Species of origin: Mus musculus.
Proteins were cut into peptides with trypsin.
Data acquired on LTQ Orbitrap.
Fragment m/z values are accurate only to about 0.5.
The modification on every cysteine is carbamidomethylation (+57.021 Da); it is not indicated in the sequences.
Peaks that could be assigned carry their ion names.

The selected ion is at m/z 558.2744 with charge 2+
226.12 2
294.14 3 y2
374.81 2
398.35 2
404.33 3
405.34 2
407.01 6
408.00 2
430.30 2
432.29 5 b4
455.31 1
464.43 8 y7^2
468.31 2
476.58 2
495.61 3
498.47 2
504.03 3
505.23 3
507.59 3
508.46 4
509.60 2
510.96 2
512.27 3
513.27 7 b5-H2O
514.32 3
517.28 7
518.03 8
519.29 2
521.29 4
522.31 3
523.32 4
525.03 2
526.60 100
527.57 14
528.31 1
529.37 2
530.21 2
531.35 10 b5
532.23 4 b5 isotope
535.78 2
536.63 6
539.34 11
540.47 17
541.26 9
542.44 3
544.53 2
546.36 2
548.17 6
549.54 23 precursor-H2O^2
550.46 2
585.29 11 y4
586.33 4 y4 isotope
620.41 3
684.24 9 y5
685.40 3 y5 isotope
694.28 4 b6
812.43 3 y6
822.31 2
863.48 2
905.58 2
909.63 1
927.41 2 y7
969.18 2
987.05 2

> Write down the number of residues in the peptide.
Length: 9 residues.

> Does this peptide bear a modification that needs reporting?
Yes, the following: oxidation on M8.

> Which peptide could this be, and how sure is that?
{"TSDKVYQM[Oxidation]K": "99%"}